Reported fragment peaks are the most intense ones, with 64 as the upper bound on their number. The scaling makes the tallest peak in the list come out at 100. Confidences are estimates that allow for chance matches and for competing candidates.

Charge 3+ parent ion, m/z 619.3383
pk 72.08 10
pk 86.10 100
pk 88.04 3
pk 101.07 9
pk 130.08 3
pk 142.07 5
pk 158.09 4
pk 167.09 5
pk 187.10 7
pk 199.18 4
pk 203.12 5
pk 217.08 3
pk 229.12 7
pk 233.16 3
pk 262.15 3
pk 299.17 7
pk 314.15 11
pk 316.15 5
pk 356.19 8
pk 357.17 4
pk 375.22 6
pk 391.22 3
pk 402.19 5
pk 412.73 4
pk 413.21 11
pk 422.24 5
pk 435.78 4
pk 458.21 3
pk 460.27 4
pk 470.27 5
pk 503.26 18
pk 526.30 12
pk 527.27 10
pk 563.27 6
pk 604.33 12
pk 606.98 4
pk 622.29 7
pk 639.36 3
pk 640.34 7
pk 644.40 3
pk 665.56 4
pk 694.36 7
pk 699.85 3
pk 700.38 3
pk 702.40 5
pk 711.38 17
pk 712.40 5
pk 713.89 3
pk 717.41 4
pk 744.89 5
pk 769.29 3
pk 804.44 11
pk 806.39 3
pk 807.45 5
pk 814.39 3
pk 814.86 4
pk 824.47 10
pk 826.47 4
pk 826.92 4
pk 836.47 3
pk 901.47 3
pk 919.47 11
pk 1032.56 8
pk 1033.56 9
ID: ANQVLNAILDSITGALDK
Conf.: 0.99
Calculated monoisotopic mass: 1855.0051 Da; Share of listed intensity explained: 59%; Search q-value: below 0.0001; Protein's organism: Pseudomonas putida; Order not fixed by the main ion series: A1-Q3, T13-A15, L16-K18
Peak assignments: [(375.22, "y3"), (604.33, "y6"), (717.41, "y7"), (804.44, "y8"), (919.47, "y9"), (1032.56, "y10"), (314.15, "b3"), (413.21, "b4"), (526.30, "b5"), (640.34, "b6"), (711.38, "b7"), (824.47, "b8"), (130.08, "y1-NH3"), (700.38, "y7-NH3"), (901.47, "y9-H2O"), (713.89, "y14-NH3++"), (694.36, "b7-NH3"), (807.45, "b8-NH3"), (158.09, "a2"), (229.12, "LD internal"), (316.15, "LDS internal"), (72.08, "immonium V"), (86.10, "immonium L/I"), (88.04, "immonium D"), (1033.56, "y10 13C")]

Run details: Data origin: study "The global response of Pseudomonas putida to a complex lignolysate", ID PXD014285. This one is from Pseudomonas putida KT2440. Recorded for this sample: strain: KT2440; material: cell pellet; time: 10 hours. The digestion used trypsin. These spectra were measured on 6550 iFunnel Q-TOF LC/MS.